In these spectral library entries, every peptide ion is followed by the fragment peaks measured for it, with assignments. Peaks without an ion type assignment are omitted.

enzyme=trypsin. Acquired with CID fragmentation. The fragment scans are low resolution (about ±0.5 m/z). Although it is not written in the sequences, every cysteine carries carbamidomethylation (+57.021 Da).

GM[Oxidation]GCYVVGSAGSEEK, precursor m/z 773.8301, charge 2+
492.0	10 [y4]
549.1	23 [y5]
585.0	13 [b5]
620.1	27 [y6]
621.1	12 [y6 13C]
666.0	10 [b6-H2O]
683.9	26 [b6]
684.9	13 [b6 13C]
707.1	22 [y7]
755.1	13 [a7]
764.1	100 [y8]
765.1	41 [y8 13C]
783.1	11 [b7]
863.2	75 [y9]
864.2	38 [y9 13C]
962.1	26 [y10]
963.2	14 [y10 13C]
1125.3	15 [y11]
Match confidence: very strong

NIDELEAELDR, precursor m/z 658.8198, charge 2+
228.1	25 [b2]
403.1	27 [y3]
532.1	24 [y4]
585.1	26 [b5]
603.1	52 [y5]
649.7	100 [p-H2O++]
714.1	25 [b6]
732.1	36 [y6]
1089.2	85 [y9]
1090.2	57 [y9 13C]
Match confidence: very strong